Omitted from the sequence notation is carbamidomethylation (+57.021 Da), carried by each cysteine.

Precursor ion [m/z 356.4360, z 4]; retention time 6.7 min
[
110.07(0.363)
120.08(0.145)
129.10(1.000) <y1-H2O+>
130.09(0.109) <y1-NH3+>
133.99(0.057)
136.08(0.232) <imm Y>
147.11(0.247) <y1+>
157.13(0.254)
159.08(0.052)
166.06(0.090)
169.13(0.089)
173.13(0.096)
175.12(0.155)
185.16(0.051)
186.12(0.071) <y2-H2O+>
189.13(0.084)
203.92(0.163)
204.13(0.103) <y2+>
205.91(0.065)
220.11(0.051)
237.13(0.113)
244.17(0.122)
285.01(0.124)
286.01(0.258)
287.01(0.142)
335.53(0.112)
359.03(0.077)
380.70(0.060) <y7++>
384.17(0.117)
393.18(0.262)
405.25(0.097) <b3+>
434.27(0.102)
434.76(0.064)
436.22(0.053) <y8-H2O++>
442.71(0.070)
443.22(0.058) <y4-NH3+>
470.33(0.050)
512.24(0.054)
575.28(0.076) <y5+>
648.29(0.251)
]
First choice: KYIEEGKDQQGK, 90%
Modified residues: none; Molecular formula: C61H99N17O22; Monoisotopic mass: 1421.7151 Da; Precursor error: -0.1 ppm; Backbone bonds with an ion: 5 of 11; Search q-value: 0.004; Precursor neutral mass: 1421.715 Da; Residues whose order the peaks leave open: K1-I3, G6-K7, D8-Q10

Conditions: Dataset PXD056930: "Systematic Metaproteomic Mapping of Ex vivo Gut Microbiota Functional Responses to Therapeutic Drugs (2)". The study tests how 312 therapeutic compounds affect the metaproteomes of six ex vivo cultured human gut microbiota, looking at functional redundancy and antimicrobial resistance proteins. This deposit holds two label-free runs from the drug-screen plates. Ex vivo fecal microbiota cultured with drugs; proteins trypsin-digested; label-free nanoLC-MS/MS on C18 tip column, 1 h gradient, Orbitrap Exploris 480, DDA top-15 HCD. Sample details: organism: human gut metagenome; material: feces (ex vivo cultured gut microbiota). The peptides result from digestion with trypsin. MS instrument: Orbitrap Exploris 480 | fragmentation: HCD.